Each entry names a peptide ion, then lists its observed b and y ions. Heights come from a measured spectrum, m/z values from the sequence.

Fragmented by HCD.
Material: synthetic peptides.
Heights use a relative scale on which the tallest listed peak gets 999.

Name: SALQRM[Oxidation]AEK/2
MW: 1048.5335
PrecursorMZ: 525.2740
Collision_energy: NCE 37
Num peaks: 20
147.113 999 y1
159.076 797 b2
272.160 180 b3
276.155 189 y2
278.664 46 b5^2
347.193 131 y3
352.181 63 b6^2
387.700 66 b7^2
389.697 64 y6^2
400.219 29 b4
446.239 251 y7^2
481.758 160 y8^2
494.228 42 y4
556.320 257 b5
650.329 140 y5
703.356 81 b6
774.393 181 b7
778.388 264 y6
891.472 207 y7
903.435 252 b8

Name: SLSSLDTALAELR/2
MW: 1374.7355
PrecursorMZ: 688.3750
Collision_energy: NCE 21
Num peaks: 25
175.119 94 y1
201.123 660 b2
288.155 309 b3
288.203 201 y2
375.187 98 b4
417.246 309 y3
488.271 697 b5
488.283 697 y4
501.285 44 y9^2
544.801 27 y10^2
588.317 516 y11^2
601.367 470 y5
603.298 172 b6
644.859 39 y12^2
672.404 362 y6
704.346 86 b7
773.452 339 y7
775.383 99 b8
888.467 999 b9
888.479 999 y8
959.504 51 b10
1001.563 228 y9
1088.595 276 y10
1175.627 569 y11
1201.631 13 b12

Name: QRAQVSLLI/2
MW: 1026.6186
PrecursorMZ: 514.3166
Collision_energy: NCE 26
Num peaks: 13
132.102 129 y1
245.186 268 y2
285.167 7 b2
292.169 11 b5^2
335.685 94 b6^2
358.270 13 y3
392.227 170 b7^2
448.769 62 b8^2
484.263 24 b4
583.331 70 b5
670.363 163 b6
783.447 999 b7
896.531 317 b8

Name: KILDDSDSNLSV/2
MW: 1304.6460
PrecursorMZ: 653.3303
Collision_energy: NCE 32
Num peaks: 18
118.086 182 y1
205.118 727 y2
242.186 47 b2
318.202 25 y3
355.270 93 b3
394.195 13 b7^2
437.711 18 b8^2
470.297 89 b4
494.733 24 b9^2
551.275 48 b10^2
585.324 79 b5
594.791 43 b11^2
672.356 57 b6
787.383 229 b7
874.415 204 b8
988.458 999 b9
1101.542 254 b10
1188.574 21 b11

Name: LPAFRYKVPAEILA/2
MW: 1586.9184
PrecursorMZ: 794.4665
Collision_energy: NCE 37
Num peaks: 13
203.139 355 y2
211.144 201 b2
282.181 205 b3
488.292 143 b8^2
536.819 122 b9^2
572.337 92 b10^2
585.351 247 b5
636.859 429 b11^2
693.401 215 b12^2
876.509 667 b7
975.577 999 b8
1272.710 600 b11
1385.794 118 b12

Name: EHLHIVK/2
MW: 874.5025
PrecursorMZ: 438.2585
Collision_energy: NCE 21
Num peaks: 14
147.113 855 y1
246.181 416 y2
267.109 668 b2
315.672 62 b5^2
359.265 230 y3
365.206 99 b6^2
373.737 697 y6^2
380.193 242 b3
496.324 658 y4
517.252 186 b4
609.408 999 y5
630.336 317 b5
729.404 555 b6
746.467 14 y6